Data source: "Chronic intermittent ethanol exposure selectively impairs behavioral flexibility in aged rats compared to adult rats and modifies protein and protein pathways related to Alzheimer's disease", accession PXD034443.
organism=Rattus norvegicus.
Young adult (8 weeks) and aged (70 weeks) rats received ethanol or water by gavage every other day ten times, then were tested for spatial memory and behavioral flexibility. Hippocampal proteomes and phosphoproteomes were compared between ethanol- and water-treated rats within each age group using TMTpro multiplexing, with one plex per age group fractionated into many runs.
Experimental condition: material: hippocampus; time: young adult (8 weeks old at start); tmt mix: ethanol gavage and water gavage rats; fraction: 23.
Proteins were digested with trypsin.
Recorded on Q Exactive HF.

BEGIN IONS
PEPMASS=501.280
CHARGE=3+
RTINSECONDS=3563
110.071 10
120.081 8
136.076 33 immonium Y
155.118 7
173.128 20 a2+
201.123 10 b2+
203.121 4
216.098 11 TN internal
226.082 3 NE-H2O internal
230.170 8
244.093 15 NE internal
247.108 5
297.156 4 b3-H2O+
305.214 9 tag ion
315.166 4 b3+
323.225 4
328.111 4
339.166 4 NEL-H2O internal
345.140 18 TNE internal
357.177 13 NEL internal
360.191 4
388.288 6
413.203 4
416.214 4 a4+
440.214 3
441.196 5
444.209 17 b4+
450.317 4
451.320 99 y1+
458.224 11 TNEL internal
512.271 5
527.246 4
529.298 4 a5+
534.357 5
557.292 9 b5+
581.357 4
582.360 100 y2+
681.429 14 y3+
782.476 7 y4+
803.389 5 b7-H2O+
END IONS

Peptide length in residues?
10 residues in total.

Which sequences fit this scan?
VTNELYTVMK[TMTpro]
Match confidence: confident

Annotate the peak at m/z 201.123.
Ion b2+ is the peak at m/z 201.123: the first 2 residues (VT), charge 1+.